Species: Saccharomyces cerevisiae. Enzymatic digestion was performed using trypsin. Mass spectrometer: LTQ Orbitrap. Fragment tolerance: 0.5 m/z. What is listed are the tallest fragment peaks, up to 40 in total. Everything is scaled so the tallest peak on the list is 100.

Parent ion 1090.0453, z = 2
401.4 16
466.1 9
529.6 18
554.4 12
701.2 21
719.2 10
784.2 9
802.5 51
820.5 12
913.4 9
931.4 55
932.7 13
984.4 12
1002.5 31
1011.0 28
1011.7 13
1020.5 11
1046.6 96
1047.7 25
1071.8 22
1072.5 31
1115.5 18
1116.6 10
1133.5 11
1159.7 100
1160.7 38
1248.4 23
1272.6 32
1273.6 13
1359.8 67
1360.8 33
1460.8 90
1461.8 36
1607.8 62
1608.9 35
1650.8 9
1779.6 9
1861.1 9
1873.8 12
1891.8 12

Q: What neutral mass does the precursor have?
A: A neutral mass of 2178.076 Da follows from (m/z − 1.00728) × 2.

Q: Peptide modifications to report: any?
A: Yes, as follows: carbamidomethylation on C3 and carbamidomethylation on C14.

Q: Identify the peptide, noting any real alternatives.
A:
1. ASC[Carbamidomethyl]GPVFTSIIDEC[Carbamidomethyl]LQILR: 99%

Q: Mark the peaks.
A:
ion	m/z
y3	401.4
y4	529.6
b6-H2O	554.4
b7-H2O	701.2
b7	719.2
y6	802.5
b8	820.5
y7	931.4
b10-H2O	1002.5
y17++	1011.0
b10	1020.5
y8	1046.6
y8 isotope	1047.7
b11-H2O	1115.5
b11-H2O isotope	1116.6
b11	1133.5
y9	1159.7
y9 isotope	1160.7
b12	1248.4
y10	1272.6
y10 isotope	1273.6
y11	1359.8
y11 isotope	1360.8
y12	1460.8
y12 isotope	1461.8
y13	1607.8
y13 isotope	1608.9
b15	1650.8
y16	1861.1
b17-H2O	1873.8
b17	1891.8

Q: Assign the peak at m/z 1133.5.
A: m/z 1133.5 corresponds to b11, i.e. the first 11 residues (ASCGPVFTSII), charge 1+.

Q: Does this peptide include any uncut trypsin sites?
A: None.